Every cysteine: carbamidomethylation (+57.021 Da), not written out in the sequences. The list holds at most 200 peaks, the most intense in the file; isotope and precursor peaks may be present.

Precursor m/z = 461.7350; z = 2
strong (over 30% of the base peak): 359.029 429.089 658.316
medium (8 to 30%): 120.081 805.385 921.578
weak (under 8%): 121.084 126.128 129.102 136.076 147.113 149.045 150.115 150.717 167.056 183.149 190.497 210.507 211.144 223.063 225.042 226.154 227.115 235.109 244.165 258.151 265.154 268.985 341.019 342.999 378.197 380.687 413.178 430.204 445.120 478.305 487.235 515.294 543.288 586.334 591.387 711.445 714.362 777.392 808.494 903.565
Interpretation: SRDALDFV
ID confidence: good
Other possibilities: -
PTMs: none
Precursor error: -0.2 ppm
Explained intensity: 37%
Backbone bonds with an ion: 4 of 7
Protein: Calcium-transporting ATPase (LOC113497891, A0A7E5VYW5)
Residues: 954-961
Stretches of unproven order: S1-A4
Assignments: 265.154: y_2, 430.204: b_4, 543.288: b_5, 658.316: b_6, 805.385: b_7, 227.115: b_2-NH3, 413.178: b_4-NH3, 515.294: a_5, 777.392: a_7, 120.081: imm. F, 121.084: imm. F M+1

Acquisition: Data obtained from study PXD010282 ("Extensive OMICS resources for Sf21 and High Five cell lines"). Organisms in this study: Spodoptera frugiperda and Trichoplusia ni. Experimental condition: strain: High Five; material: cells; extract: tryptic peptides, high pH reversed-phase prefractionated; method: MaxQuant Andromeda peak list, HCD FTMS. Digestion protease: trypsin. Fragment m/z values are singly charged equivalents where a charge could be assigned, and as recorded otherwise.